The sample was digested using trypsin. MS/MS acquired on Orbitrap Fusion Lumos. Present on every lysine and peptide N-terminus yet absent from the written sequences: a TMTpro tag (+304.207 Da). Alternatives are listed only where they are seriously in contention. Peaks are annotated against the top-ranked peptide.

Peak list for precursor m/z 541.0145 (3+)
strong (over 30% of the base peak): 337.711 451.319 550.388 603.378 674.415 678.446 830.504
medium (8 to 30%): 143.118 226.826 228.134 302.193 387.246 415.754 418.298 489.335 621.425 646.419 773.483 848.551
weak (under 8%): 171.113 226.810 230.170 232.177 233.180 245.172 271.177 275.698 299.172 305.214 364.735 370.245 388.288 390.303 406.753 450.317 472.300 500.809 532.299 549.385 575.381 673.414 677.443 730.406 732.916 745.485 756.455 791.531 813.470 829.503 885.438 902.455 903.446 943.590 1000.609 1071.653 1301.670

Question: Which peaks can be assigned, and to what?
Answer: y1 (451.319), y2 (550.388), y2++ (275.698), y3 (621.425), y4 (678.446), y5 (791.531), y6 (848.551), b1 (418.298), b2 (489.335), b3 (603.378), b4 (674.415), b5 (773.483), b6 (830.504), b7 (943.590), b8 (1000.609), b9 (1071.653), b5-NH3 (756.455), b6-NH3 (813.470), a1 (390.303), a3 (575.381), a4 (646.419), a5 (745.485), AV-CO internal (143.118), AV internal (171.113), AVG internal (228.134), GIGA internal (299.172), intact tag (305.214)

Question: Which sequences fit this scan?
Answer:
* LANAVGIGAVK (0.99)